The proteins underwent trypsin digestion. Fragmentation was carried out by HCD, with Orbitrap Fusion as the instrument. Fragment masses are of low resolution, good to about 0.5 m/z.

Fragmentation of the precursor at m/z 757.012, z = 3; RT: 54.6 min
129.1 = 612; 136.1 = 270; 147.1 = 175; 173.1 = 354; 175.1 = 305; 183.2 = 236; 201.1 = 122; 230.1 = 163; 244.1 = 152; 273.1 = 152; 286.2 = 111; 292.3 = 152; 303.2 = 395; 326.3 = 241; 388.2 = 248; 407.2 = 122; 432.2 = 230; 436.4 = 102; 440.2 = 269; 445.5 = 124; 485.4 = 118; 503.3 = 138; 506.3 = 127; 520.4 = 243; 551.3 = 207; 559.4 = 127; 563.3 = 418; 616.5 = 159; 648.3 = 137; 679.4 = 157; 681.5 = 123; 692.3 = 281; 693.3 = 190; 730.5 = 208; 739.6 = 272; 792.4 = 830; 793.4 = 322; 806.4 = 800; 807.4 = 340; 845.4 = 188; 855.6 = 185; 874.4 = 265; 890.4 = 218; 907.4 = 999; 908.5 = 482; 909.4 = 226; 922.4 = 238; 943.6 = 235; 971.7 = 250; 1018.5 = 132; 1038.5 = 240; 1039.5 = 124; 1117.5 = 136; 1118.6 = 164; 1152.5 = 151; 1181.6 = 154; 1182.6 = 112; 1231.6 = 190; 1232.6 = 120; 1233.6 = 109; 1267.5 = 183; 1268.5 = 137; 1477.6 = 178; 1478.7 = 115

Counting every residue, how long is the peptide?
It contains 19 residues.

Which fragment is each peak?
175.1 (y1 +R); 303.2 (y2 +Q); 432.2 (y3 +E); 563.3 (y4 +M); 692.3 (y5 +E); 806.4 (y6 +N); 907.4 (y7 +T); 1038.5 (y8 +M); 1152.5 (y9 +N); 1267.5 (y10 +D); 1477.6 (y12 +PI); 739.6 (y12(2+)); 273.1 (b3 +SGQ); 388.2 (b4 +D); 551.3 (b5 +Y); 679.4 (b6 +K); 792.4 (b7 +I); 445.5 (b8(2+) +P); 1117.5 (b10 +ID); 559.4 (b10(2+)); 1231.6 (b11 +N); 616.5 (b11(2+)); 286.2 (y2-17); 890.4 (y7-17); 730.5 (y12-18(2+)); 136.1 (immonium Y); 793.4 (b7 iso1); 807.4 (y6 iso1); 908.5 (y7 iso1); 1039.5 (y8 iso1); 1232.6 (b11 iso1); 1268.5 (y10 iso1); 1478.7 (y12 iso1)

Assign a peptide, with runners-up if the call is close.
SGQDYKIPIDNMTNEMEQR [almost certain, 99%]

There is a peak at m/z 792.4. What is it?
The peak at m/z 792.4 is the ion b7, which here means the first 7 residues (SGQDYKI), charge 1+.

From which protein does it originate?
Integrator complex subunit 7 (INTS7, Q9NVH2), residues 862 to 880.

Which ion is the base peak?
The peak at m/z 907.4 is y7: the last 7 residues (TNEMEQR), charge 1+.